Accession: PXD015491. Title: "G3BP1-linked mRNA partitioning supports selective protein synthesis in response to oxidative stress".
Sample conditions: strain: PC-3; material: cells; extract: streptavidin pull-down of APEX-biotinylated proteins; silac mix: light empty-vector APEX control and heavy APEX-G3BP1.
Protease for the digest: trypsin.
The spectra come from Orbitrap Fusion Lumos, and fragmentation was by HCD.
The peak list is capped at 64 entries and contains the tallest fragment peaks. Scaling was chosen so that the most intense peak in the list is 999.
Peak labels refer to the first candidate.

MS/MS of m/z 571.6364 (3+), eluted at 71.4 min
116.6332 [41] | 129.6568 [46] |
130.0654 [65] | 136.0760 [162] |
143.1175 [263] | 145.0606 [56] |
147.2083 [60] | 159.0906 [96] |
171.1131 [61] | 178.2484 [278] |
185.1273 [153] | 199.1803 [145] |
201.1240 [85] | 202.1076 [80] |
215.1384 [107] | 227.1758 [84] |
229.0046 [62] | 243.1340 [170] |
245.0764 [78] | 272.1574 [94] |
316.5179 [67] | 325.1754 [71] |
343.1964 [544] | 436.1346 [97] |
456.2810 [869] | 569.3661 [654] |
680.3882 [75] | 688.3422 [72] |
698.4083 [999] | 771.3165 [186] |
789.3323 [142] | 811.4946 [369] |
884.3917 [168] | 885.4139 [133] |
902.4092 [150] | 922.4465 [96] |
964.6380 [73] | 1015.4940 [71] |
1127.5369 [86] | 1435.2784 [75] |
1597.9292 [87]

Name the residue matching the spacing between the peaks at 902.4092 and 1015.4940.
The separation is 113.0848, consistent with leucine or isoleucine (L/I) at residue mass 113.0841.

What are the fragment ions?
- 185.1273: y1
- 272.1574: y2
- 343.1964: y3
- 456.2810: y4
- 569.3661: y5
- 698.4083: y6
- 811.4946: y7
- 171.1131: b2
- 789.3323: b8
- 902.4092: b9
- 1015.4940: b10
- 771.3165: b8-H2O
- 884.3917: b9-H2O
- 143.1175: a2
- 199.1803: int. LI-CO
- 215.1384: int. TL
- 227.1758: int. LI
- 243.1340: int. IE
- 245.0764: int. DE

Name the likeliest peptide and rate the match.
GLGTDEDTLIEILASR[+10.0083]
Posterior probability: 0.99
Runners-up: none

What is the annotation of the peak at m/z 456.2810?
The peak at m/z 456.2810 is assigned to y4, which represents the last 4 residues (LASR), charge 1+.

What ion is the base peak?
m/z 698.4083 corresponds to y6, i.e. the last 6 residues (EILASR), charge 1+.